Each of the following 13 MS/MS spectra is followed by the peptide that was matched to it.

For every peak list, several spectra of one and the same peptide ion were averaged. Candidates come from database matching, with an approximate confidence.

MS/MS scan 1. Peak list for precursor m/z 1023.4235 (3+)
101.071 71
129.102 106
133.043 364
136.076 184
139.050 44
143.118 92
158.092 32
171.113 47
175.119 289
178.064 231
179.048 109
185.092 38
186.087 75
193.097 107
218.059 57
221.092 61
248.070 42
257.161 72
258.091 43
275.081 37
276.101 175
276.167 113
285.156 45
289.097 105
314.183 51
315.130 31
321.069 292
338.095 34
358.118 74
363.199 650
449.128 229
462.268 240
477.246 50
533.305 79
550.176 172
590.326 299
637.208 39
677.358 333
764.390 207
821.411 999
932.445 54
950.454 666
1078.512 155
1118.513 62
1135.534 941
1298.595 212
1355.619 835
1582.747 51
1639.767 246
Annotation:
  175.119 y_1
  276.167 y_2
  363.199 y_3
  462.268 y_4
  533.305 y_5
  590.326 y_6
  677.358 y_7
  764.390 y_8
  821.411 y_9
  950.454 y_10
  1078.512 y_11
  1135.534 y_12
  1298.595 y_13
  1355.619 y_14
  1582.747 y_17
  1639.767 y_18
  321.069 b_2
  449.128 b_3
  550.176 b_4
  637.208 b_5
  158.092 y_1-NH3
  932.445 y_10-H2O
  1118.513 y_12-NH3
  133.043 a_1
  143.118 internal GI-CO
  171.113 internal GI
  186.087 internal GQ
  193.097 internal GY-CO
  218.059 internal C[Carbamidomethyl]G
  221.092 internal GY
  248.070 internal SC[Carbamidomethyl]
  275.081 internal GC[Carbamidomethyl]G
  285.156 internal GIGG
  289.097 internal C[Carbamidomethyl]Q
  315.130 internal GQE
  101.071 Q immonium
  136.076 Y immonium
Peptide: C[Carbamidomethyl]C[Carbamidomethyl]QTSSC[Carbamidomethyl]GTGC[Carbamidomethyl]GIGGGIGYGQEGSSGAVSTR
Confidence: high, 99%
Residues the ladder does not order: S6-I13, G15-I17

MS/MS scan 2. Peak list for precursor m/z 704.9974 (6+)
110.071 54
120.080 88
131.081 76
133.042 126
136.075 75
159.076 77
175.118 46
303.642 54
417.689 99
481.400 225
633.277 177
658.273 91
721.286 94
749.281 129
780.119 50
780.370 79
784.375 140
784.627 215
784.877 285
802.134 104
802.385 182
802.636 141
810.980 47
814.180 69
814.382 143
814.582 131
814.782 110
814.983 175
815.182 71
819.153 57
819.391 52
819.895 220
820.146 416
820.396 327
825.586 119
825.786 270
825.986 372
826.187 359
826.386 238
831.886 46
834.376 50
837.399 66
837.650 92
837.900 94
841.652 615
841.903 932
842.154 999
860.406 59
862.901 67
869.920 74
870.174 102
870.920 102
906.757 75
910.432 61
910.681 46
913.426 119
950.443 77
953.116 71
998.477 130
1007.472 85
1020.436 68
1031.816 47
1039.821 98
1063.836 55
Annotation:
  175.118 y_1
  633.277 y_6
  860.406 y_8
  862.901 y_16++
  913.426 y_17++
  998.477 y_19++
  906.757 y_25+++
  159.076 b_2
  749.281 b_6
  1020.436 b_9
  950.443 b_26+++
  131.081 a_2
  721.286 a_6
  120.080 F immonium
  133.042 C(cam) immonium
  136.075 Y immonium
Peptide: TGNRC[Carbamidomethyl]C[Carbamidomethyl]ISAAPYRGVSC[Carbamidomethyl]YRGLTGFGSRSLC[Carbamidomethyl]NLGSC[Carbamidomethyl]GPR
Confidence: fairly high, 90%
Residues the ladder does not order: T1-G2, N3-C6, I7-A9, A10-R13, G14-R19, G20-L21, G23-S26, R27-C30, N31-L32, G33-P37

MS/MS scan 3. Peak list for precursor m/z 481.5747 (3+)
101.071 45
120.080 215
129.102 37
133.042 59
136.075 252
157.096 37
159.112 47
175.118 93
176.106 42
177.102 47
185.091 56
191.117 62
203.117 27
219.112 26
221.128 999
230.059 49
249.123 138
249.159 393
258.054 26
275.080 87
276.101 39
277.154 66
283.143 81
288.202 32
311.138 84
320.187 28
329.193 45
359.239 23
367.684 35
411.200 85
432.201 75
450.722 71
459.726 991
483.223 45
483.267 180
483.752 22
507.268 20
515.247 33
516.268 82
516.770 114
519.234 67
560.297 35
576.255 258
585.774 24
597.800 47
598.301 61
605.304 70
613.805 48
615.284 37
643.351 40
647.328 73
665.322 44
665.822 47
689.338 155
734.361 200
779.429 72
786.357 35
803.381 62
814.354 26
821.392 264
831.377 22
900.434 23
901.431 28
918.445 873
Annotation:
  276.101 y_2
  432.201 y_3
  560.297 y_4
  647.328 y_5
  734.361 y_6
  367.684 y_6++
  821.392 y_7
  411.200 y_7++
  918.445 y_8
  459.726 y_8++
  516.268 y_9++
  597.800 y_10++
  249.123 b_2
  803.381 y_7-H2O
  900.434 y_8-H2O
  450.722 y_8-H2O++
  221.128 a_2
  157.096 internal PS-CO
  185.091 internal PS
  249.159 internal YI-CO
  277.154 internal YI
  283.143 internal FY-CO
  311.138 internal FY
  643.351 internal PSSSKR
  120.080 F immonium
  133.042 C(cam) immonium
  136.075 Y immonium
  598.301 y_10++ isotope
Peptide: TFYIPSSSKRPC[Carbamidomethyl]
Confidence: high, 99%
Residues the ladder does not order: T1-F2, P11-C12

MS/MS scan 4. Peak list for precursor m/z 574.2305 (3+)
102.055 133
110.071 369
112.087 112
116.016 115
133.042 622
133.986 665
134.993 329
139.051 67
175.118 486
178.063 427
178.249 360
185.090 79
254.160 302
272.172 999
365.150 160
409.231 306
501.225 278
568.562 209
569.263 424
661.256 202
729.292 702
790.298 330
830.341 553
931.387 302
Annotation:
  175.118 y_1
  272.172 y_2
  409.231 y_3
  569.263 y_4
  729.292 y_5
  365.150 y_5++
  830.341 y_6
  931.387 y_7
  254.160 b_2
  501.225 b_4
  661.256 b_5
  790.298 b_6
  185.090 internal PS
  102.055 E immonium
  110.071 H immonium
  112.087 R-NH3 immonium
  133.042 C(cam) immonium
Peptide: RPSC[Carbamidomethyl]C[Carbamidomethyl]ETTC[Carbamidomethyl]C[Carbamidomethyl]HPR
Confidence: high, 99%
Residues the ladder does not order: R1-P2, S3-C4

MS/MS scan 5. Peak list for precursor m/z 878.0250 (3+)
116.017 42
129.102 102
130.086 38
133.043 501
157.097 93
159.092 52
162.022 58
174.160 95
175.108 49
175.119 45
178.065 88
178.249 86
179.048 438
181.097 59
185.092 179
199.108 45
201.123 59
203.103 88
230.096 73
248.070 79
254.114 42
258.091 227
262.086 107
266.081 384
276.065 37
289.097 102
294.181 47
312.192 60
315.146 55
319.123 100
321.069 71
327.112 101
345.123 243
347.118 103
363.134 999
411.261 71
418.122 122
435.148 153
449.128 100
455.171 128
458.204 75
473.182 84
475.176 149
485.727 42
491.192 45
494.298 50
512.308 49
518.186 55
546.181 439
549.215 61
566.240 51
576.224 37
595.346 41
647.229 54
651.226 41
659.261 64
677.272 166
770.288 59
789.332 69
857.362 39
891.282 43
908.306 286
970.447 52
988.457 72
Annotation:
  179.048 y_1
  266.081 y_2
  491.192 y_4
  651.226 y_5
  908.306 y_7
  203.103 b_2
  363.134 b_3
  549.215 b_4
  677.272 b_5
  988.457 b_8
  248.070 y_2-H2O
  473.182 y_4-H2O
  891.282 y_7-NH3
  185.092 b_2-H2O
  345.123 b_3-H2O
  659.261 b_5-H2O
  857.362 b_7-H2O
  970.447 b_8-H2O
  175.108 a_2
  181.097 internal PT-H2O
  199.108 internal PT
  201.123 internal VT
  230.096 internal PC[Carbamidomethyl]-CO
  258.091 internal PC[Carbamidomethyl]
  262.086 internal TC[Carbamidomethyl]
  289.097 internal C[Carbamidomethyl]Q
  294.181 internal PTI-H2O
  312.192 internal PTI
  315.146 internal WQ
  319.123 internal C[Carbamidomethyl]W-CO
  321.069 internal C[Carbamidomethyl]C[Carbamidomethyl]
  347.118 internal C[Carbamidomethyl]W
  411.261 internal PTIV
  418.122 internal PC[Carbamidomethyl]C[Carbamidomethyl]
  449.128 internal C[Carbamidomethyl]C[Carbamidomethyl]Q
  475.176 internal C[Carbamidomethyl]WQ
  512.308 internal PTIVT
  546.181 internal PC[Carbamidomethyl]C[Carbamidomethyl]Q
  576.224 internal TC[Carbamidomethyl]WQ
  133.043 C(cam) immonium
  159.092 W immonium
Peptide: TTC[Carbamidomethyl]WQPTIVTTC[Carbamidomethyl]SSTPC[Carbamidomethyl]C[Carbamidomethyl]QPSC[Carbamidomethyl]
Confidence: fairly high, 90%
Residues the ladder does not order: P6-I8, V9-T15, P16-C17, Q19-P20

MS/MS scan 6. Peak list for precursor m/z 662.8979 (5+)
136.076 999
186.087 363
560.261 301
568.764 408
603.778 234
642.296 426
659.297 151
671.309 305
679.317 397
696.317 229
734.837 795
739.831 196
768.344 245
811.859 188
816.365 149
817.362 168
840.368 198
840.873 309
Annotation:
  560.261 y_12++
  603.778 y_13++
  696.317 y_15++
  739.831 y_16++
  768.344 y_17++
  811.859 y_18++
  840.368 y_19++
  186.087 b_2
  568.764 b_12++
  642.296 b_13++
  734.837 b_15++
  816.365 b_16++
  659.297 precursor-H2O^5
  136.076 Y immonium
  840.873 y_19++ isotope
Peptide: GQHRPGSGQSSGFGQYGSGSGQSSGFGQHGSGTGK
Confidence: fairly high, 90%
Residues the ladder does not order: G1-Q2, H3-G12, G14-Q15, G21-Q22, S24-K35

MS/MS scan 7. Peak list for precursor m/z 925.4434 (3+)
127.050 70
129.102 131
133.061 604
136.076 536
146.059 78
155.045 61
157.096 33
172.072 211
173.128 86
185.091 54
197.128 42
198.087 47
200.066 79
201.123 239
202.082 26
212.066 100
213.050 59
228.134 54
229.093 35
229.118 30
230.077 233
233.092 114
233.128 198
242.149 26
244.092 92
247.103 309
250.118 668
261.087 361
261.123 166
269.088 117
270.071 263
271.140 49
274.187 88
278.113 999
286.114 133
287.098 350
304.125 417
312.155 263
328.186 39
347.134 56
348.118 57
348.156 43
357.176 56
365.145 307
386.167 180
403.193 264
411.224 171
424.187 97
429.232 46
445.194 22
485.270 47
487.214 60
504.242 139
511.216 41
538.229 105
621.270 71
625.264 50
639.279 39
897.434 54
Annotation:
  133.061 y_1
  247.103 y_2
  304.125 y_3
  403.193 y_4
  504.242 y_5
  278.113 b_2
  365.145 b_3
  625.264 b_5
  229.093 y_2-H2O
  230.077 y_2-NH3
  286.114 y_3-H2O
  287.098 y_3-NH3
  386.167 y_4-NH3
  487.214 y_5-NH3
  261.087 b_2-NH3
  347.134 b_3-H2O
  348.118 b_3-NH3
  250.118 a_2
  129.102 internal VG-CO
  157.096 internal VG
  172.072 internal GN
  173.128 internal TV-CO
  185.091 internal SP
  201.123 internal TV
  229.118 internal ID
  233.128 internal PY-CO
  242.149 internal QI
  244.092 internal DQ
  261.123 internal PY
  271.140 internal VGN
  328.186 internal IVD
  348.156 internal YSP
  357.176 internal DQI
  424.187 internal PYY
  429.232 internal VDLT
  445.194 internal TIDD
  485.270 internal LKDQ
  511.216 internal YSPY
  538.229 internal PYYN
  639.279 internal PYYNT
  136.076 Y immonium
Peptide: NYSPYYNTIDDLKDQIVDLTVGNN
Confidence: fairly high, 90%
Residues the ladder does not order: N1-Y2, P4-Y5, Y6-L19

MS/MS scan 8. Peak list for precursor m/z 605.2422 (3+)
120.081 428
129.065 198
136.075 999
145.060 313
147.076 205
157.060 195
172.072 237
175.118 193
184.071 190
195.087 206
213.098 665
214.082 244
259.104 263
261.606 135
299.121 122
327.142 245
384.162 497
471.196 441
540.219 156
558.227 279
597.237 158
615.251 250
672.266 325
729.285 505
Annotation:
  213.098 y_2
  327.142 y_4
  384.162 y_5
  471.196 y_6
  558.227 y_7
  615.251 y_8
  672.266 y_9
  729.285 y_10
  172.072 b_3
  259.104 b_4
  195.087 y_2-H2O
  540.219 y_7-H2O
  597.237 y_8-H2O
  299.121 y_8-H2O++
  145.060 internal GS
  120.081 F immonium
  136.075 Y immonium
Peptide: GGGSFGGGYGGGSSGGGSSGGGHG
Confidence: fairly high, 90%
Residues the ladder does not order: F5-S14, H23-G24

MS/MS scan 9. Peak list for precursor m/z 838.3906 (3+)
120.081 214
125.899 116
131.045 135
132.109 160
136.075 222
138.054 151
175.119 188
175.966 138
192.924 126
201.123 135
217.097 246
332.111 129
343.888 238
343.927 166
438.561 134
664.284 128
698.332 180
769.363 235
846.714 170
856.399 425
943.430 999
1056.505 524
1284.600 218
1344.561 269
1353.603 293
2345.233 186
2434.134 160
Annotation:
  175.119 y_1
  698.332 y_5
  769.363 y_6
  856.399 y_7
  943.430 y_8
  1056.505 y_9
  1284.600 y_11
  1344.561 b_13
  664.284 b_13-NH3++
  201.123 internal LS
  332.111 internal SED
  136.075 Y immonium
Peptide: LTSHTGNTSNSEDILSSAC[Carbamidomethyl]YTVR
Confidence: fairly high, 90%
Residues the ladder does not order: L1-E12, C19-V22

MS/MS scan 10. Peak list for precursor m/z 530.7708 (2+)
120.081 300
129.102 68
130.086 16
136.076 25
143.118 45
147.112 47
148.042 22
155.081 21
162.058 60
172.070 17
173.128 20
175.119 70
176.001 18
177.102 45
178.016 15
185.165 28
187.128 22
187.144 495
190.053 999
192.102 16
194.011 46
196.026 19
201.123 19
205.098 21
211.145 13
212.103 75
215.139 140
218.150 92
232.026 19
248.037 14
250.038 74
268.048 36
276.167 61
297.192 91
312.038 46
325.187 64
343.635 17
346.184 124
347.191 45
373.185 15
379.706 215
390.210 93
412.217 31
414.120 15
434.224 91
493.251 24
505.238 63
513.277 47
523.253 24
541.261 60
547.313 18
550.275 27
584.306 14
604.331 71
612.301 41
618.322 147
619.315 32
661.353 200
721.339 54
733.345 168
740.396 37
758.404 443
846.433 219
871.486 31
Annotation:
  147.112 y_1
  218.150 y_2
  347.191 y_3
  434.224 y_4
  547.313 y_5
  604.331 y_6
  661.353 y_7
  758.404 y_8
  379.706 y_8++
  871.486 y_9
  190.053 b_1
  129.102 y_1-H2O
  130.086 y_1-NH3
  201.123 y_2-NH3
  740.396 y_8-H2O
  162.058 a_1
  155.081 internal PG
  211.145 internal IP
  212.103 internal PGG
  325.187 internal IPGG
  412.217 internal PGGLS
  541.261 internal PGGLSE
Peptide: [Acetyl]-M[Oxidation]IPGGLSEAK
Confidence: high, 99%
Residues the ladder does not order: none

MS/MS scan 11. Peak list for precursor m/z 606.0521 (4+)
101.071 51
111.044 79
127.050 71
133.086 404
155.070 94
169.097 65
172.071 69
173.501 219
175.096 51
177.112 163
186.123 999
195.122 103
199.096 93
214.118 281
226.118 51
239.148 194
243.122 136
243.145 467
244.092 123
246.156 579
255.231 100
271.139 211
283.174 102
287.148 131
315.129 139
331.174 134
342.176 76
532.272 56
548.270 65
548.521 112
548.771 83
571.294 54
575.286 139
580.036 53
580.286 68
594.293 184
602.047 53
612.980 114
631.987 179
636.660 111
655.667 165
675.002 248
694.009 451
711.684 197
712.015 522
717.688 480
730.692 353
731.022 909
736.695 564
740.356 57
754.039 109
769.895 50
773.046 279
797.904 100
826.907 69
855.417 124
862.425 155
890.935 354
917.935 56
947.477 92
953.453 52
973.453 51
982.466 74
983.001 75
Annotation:
  797.904 y_14++
  532.272 y_14+++
  855.417 y_15++
  890.935 y_16++
  594.293 y_16+++
  947.477 y_17++
  631.987 y_17+++
  983.001 y_18++
  655.667 y_18+++
  694.009 y_19+++
  736.695 y_20+++
  214.118 b_2
  342.176 b_3
  711.684 b_20+++
  186.123 a_2
  315.129 internal QDA
  101.071 Q immonium
Peptide: NVQDAIADAEQRGEHALKDARN
Confidence: fairly high, 90%
Residues the ladder does not order: N1-V2, A9-A20, R21-N22

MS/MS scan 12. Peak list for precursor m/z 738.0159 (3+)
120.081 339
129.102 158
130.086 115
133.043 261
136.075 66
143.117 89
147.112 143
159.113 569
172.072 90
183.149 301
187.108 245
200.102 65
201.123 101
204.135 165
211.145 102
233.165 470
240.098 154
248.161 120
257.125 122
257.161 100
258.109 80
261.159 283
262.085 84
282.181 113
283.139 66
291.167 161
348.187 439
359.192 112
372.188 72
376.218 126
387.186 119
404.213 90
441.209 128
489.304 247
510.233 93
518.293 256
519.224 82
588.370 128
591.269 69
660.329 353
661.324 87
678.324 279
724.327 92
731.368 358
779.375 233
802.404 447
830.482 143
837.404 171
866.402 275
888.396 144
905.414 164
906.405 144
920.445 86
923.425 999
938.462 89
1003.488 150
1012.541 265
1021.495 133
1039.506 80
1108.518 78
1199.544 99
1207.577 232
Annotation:
  147.112 y_1
  204.135 y_2
  291.167 y_3
  348.187 y_4
  518.293 y_6
  678.324 y_7
  779.375 y_8
  866.402 y_9
  923.425 y_10
  1207.577 y_14
  187.108 b_2
  906.405 b_11
  129.102 y_1-H2O
  130.086 y_1-NH3
  905.414 y_10-H2O
  283.139 b_4-H2O
  441.209 b_6-H2O
  888.396 b_11-H2O
  159.113 a_2
  172.072 internal GGG
  262.085 internal TC[Carbamidomethyl]
  359.192 internal LGST
  133.043 C(cam) immonium
Peptide: SVGGSAVM[Oxidation]SGGVGGGLGSTC[Carbamidomethyl]GLGSGK
Confidence: fairly high, 90%
Residues the ladder does not order: S1-V2, G3-G11, G13-L16, G21-L22

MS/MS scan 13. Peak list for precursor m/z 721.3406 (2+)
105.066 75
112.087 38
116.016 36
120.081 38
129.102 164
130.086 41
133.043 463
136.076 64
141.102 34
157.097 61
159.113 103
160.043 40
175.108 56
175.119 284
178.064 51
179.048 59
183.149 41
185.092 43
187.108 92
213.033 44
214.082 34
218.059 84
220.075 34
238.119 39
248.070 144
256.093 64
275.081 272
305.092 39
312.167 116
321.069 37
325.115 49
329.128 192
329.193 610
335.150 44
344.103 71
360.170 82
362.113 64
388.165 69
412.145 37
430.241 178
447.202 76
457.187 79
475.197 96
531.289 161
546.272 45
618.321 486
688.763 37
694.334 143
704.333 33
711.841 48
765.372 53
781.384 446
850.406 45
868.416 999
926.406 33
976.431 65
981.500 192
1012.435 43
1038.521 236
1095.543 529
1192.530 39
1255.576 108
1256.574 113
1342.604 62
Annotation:
  175.119 y_1
  329.193 y_3
  430.241 y_4
  531.289 y_5
  618.321 y_6
  781.384 y_7
  868.416 y_8
  981.500 y_9
  1038.521 y_10
  1095.543 y_11
  1255.576 y_12
  1342.604 y_13
  187.108 b_2
  1012.435 b_10
  312.167 y_3-NH3
  850.406 y_8-H2O
  329.128 b_3-H2O
  1192.530 b_12-H2O
  159.113 a_2
  218.059 internal C[Carbamidomethyl]G
  220.075 internal SC[Carbamidomethyl]-CO
  248.070 internal SC[Carbamidomethyl]
  275.081 internal C[Carbamidomethyl]GG
  305.092 internal SC[Carbamidomethyl]G
  362.113 internal SC[Carbamidomethyl]GG
  388.165 internal C[Carbamidomethyl]GGL
  112.087 R-NH3 immonium
  133.043 C(cam) immonium
  136.076 Y immonium
  1256.574 y_12 isotope
Peptide: VSC[Carbamidomethyl]GGLSYSTTPGR
Confidence: high, 99%
Residues the ladder does not order: P12-G13

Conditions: Species sampled: Homo sapiens. Fragmentation technique: HCD.